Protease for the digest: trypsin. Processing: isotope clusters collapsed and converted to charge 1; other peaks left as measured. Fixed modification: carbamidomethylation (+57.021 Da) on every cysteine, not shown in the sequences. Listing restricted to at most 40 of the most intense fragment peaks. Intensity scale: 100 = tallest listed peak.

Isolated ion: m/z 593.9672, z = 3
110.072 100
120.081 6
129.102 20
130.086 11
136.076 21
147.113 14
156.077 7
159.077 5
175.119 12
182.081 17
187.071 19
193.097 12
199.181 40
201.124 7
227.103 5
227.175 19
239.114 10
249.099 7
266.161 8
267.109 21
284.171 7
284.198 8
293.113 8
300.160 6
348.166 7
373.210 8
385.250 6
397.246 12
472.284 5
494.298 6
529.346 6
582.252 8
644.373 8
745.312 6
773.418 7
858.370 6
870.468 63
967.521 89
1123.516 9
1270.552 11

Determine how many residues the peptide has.
It has 14 residues.

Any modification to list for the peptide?
Yes. Mods: oxidation on M10.

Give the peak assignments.
147.113 (y_1 +K); 284.171 (y_2 +H); 267.109 (b_2 +HE); 582.252 (b_5 +VTD); 745.312 (b_6 +Y); 1123.516 (b_9 +LHQ); 1270.552 (b_10 +M(ox)); 129.102 (y_1-H2O); 130.086 (y_1-NH3); 266.161 (y_2-H2O); 249.099 (b_2-H2O); 348.166 (b_3-H2O); 239.114 (a_2); 110.072 (immonium H); 136.076 (immonium Y)

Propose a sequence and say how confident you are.
HEVTDYLHQM(ox)LLHK - 99%

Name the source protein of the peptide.
Translocation protein SEC62 (LOC118269273, A0A9R0E3X8, Spodoptera frugiperda), residues 79 to 92 (other genes whose proteins hold it: 1).

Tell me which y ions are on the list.
y1 and y2.

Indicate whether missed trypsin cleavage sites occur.
No, none.

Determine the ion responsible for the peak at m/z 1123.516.
The annotation at m/z 1123.516 is b_9, which stands for the first 9 residues (HEVTDYLHQ), charge 1+.